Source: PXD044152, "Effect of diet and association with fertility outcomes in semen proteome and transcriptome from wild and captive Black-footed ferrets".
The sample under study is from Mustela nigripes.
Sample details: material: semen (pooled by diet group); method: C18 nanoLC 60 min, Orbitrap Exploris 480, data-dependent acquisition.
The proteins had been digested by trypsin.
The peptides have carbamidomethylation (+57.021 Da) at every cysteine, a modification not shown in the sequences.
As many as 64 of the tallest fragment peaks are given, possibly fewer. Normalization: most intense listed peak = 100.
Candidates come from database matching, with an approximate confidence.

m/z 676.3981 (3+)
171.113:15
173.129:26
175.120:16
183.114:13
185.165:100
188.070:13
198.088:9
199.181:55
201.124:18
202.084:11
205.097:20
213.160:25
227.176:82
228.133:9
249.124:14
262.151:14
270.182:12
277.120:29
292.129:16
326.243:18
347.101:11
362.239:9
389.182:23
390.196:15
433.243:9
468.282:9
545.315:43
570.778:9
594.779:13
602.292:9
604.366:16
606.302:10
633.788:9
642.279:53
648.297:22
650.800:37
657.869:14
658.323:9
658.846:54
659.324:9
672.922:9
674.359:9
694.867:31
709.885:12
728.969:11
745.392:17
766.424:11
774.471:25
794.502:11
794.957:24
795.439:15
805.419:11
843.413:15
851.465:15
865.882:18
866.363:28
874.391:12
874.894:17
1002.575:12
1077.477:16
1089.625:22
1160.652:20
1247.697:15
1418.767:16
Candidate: ILVIGLGNSASDIAVELSKK
How sure: almost certain, 99%
Chemical formula: C90H159N23O29 | Theoretical neutral mass: 2026.1674 Da | Explained intensity: 30% | Backbone bonds with an ion: 11 of 19 | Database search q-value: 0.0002 | Measured neutral mass: 2026.172 Da
Peak assignments: 199.181 a2; 227.176 b2; 228.133 internal GLG; 270.182 internal VIG; 326.243 b3; 362.239 y3; 545.315 y10²⁺; 604.366 y5; 709.885 y14²⁺; 766.424 y15²⁺; 774.471 y7; 851.465 y17²⁺; 1002.575 y9; 1089.625 y10; 1160.652 y11; 1247.697 y12; 1418.767 y14